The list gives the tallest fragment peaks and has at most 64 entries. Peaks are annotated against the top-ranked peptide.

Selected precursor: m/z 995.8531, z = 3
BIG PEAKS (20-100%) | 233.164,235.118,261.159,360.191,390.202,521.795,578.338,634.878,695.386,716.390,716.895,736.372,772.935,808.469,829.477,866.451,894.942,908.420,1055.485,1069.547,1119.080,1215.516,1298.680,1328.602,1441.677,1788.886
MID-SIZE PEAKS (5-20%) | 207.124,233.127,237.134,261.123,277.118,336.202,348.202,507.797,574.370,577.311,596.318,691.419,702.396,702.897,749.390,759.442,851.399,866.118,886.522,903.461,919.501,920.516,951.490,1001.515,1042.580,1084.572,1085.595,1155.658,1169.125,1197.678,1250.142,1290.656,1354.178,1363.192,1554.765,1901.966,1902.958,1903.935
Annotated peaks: 736.372 y6, 851.399 y7, 908.420 y8, 1055.485 y9, 1215.516 y10, 1328.602 y11, 1441.677 y12, 1554.765 y13, 1788.886 y15, 894.942 y15(2+), 1901.966 y16, 951.490 y16(2+), 1069.547 y18(2+), 1119.080 y19(2+), 1250.142 y21(2+), 1298.680 y22(2+), 866.118 y22(3+), 1363.192 y23(2+), 261.159 b2, 390.202 b3, 749.390 b6, 1084.572 b9, 1197.678 b10, 716.390 b12(2+), 772.935 b13(2+), 829.477 b14(2+), 1354.178 y23-H2O(2+), 233.164 a2, 207.124 PH-CO internal, 233.127 PY-CO internal, 235.118 PH internal, 237.134 VH internal, 261.123 PY internal, 277.118 FE internal, 336.202 VVH internal, 348.202 LPH internal, 360.191 PYV internal, 574.370 PHLLL internal, 596.318 PYVVH internal, 695.386 PYVVHV internal, 716.895 b12(2+)+i, 866.451 y22(3+)+i, 1902.958 y16+i, 1903.935 y16+2i
Sequence: LFEPYVVHVLPHLLLC[+57.0215]FGDGNQYVR - 99%
Precursor mass error: +0.1 ppm; Share of listed intensity explained: 81%; Bonds covered: 15 of 24; Neutral mass: 2984.537 Da

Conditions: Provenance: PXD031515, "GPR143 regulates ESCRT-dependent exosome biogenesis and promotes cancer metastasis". Sample source (organism): Homo sapiens. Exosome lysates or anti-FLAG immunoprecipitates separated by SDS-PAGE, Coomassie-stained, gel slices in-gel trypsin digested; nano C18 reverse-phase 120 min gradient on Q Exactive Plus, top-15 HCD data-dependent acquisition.